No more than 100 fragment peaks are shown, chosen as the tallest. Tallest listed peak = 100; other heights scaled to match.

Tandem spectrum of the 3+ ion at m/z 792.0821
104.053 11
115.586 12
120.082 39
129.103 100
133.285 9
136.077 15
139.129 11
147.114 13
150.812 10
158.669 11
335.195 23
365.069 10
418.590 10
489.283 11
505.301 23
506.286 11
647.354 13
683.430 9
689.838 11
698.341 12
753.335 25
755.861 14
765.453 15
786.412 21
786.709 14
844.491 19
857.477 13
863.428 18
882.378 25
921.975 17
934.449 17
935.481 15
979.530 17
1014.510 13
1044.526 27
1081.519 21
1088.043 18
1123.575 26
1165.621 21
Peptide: KAFANMAEAFKDADVFLGLSTK
How sure: very strong
Chemical formula: C108H168N26O32S
Precursor error: +8.7 ppm
Share of listed intensity explained: 66%
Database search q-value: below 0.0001
Protein: Malate dehydrogenase (C3Y92_04735, A0A4P6HIF0)
Protein positions: 243-264
Precursor neutral mass: 2373.224 Da
Fragment assignments: 104.053 = imm. M, 120.082 = imm. F, 129.103 = y_1-H2O, 147.114 = y_1, 335.195 = y_3, 505.301 = y_5, 647.354 = y_12(2+), 689.838 = b_13-NH3(2+), 698.341 = b_13(2+), 755.861 = b_14(2+), 765.453 = y_7, 786.412 = parent-NH3(3+), 863.428 = b_8, 921.975 = y_17(2+), 934.449 = b_9, 935.481 = b_17(2+), 979.530 = y_9, 1014.510 = y_19(2+), 1081.519 = b_10, 1088.043 = y_20(2+), 1123.575 = y_21(2+), 1165.621 = y_11

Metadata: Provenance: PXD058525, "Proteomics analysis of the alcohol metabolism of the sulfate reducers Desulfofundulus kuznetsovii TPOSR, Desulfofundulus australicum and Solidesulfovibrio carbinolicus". Sample conditions: material: cells; genotype: wild type; treatment: electron donor: methanol; dose: 20 mM; medium: sulfate basal medium with cobalt and vitamin B12; time: mid-exponential phase. Cleaved with trypsin. The fragmentation method was HCD, and the measurements were made on Orbitrap Exploris 480.